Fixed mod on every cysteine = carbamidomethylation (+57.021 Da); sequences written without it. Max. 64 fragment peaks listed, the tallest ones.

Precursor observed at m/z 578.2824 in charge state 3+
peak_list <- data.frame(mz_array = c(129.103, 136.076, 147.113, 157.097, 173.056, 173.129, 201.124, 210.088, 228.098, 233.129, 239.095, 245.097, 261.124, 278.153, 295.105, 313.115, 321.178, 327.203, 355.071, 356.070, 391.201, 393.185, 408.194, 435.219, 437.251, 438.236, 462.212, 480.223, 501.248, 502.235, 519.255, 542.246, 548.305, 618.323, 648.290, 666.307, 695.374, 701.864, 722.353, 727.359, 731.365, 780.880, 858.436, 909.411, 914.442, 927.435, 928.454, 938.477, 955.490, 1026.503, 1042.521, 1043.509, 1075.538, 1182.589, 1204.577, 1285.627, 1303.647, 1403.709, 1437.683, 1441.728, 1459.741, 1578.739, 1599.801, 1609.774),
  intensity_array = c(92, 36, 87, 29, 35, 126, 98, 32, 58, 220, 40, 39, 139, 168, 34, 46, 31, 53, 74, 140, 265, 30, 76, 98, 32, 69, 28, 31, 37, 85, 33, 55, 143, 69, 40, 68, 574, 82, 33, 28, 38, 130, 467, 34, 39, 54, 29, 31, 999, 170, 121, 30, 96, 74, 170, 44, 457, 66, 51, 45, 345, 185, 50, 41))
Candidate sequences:
#1 DGTGVVEFLRHEDMK: 0.99
Modified residues: none
Monoisotopic mass: 1731.8250 Da
Error: +0.2 ppm
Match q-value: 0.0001
Order taken from the database: D1-G2, F8-L9, R10-E12
Labelled peaks: 129.103 y1-H2O, 147.113 y1, 173.056 b2, 261.124 y2-NH3, 278.153 y2, 313.115 b4-H2O, 393.185 y3, 408.194 y6^2, 701.864 y11^2, 1075.538 y8, 1204.577 y9, 1285.627 y10-H2O, 1303.647 y10, 1437.683 b13-H2O, 1441.728 y12-H2O, 1459.741 y12, 1599.801 y14-H2O

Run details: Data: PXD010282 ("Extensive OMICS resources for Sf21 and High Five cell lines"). Species in the dataset: Spodoptera frugiperda and Trichoplusia ni. Sample conditions: strain: High Five; material: cells; extract: tryptic peptides, high pH reversed-phase prefractionated; method: MaxQuant Andromeda peak list, HCD FTMS. Digestion was done with trypsin. Where isotope peaks gave a fragment's charge, it was converted to its singly charged m/z.